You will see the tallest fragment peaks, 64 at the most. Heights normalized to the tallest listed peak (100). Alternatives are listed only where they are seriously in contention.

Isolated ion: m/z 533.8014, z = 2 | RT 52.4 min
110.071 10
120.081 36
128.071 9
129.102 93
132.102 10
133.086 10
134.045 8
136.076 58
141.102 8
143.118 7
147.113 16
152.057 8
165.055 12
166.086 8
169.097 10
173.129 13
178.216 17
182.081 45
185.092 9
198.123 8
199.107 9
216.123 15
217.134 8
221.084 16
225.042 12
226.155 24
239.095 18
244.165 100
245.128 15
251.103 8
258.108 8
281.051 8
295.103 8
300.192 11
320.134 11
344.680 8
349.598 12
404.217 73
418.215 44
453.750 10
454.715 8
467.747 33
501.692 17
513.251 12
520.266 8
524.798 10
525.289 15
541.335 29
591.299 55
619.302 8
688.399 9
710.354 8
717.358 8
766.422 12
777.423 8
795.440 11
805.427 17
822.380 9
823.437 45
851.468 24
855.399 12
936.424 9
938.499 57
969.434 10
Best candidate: KSYFPSIPK
Estimated confidence: 0.99
PTMs: none
Molecular formula: C52H79N11O13
Calculated monoisotopic mass: 1065.5859 Da
Share of listed intensity explained: 46%
Bond coverage: 7 of 8
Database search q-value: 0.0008
Annotation: 120.081 is Imm-F, 129.102 is y1-H2O, 136.076 is Imm-Y, 147.113 is y1, 198.123 is b2-H2O, 199.107 is b2-NH3, 226.155 is y2-H2O, 244.165 is y2, 524.798 is precursor-H2O^2, 525.289 is precursor-NH3^2, 541.335 is y5, 688.399 is y6, 710.354 is b6, 795.440 is a7, 805.427 is b7-H2O, 823.437 is b7, 851.468 is y7, 938.499 is y8

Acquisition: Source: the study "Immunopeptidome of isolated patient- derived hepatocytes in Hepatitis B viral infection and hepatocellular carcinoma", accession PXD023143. Taxonomy: Homo sapiens. Sample details: extract: HLA-I bound peptides (immunoprecipitation). A protease was not used on the sample before the peptides were measured. Acquisition details: instrument Orbitrap Fusion Lumos, fragmentation HCD.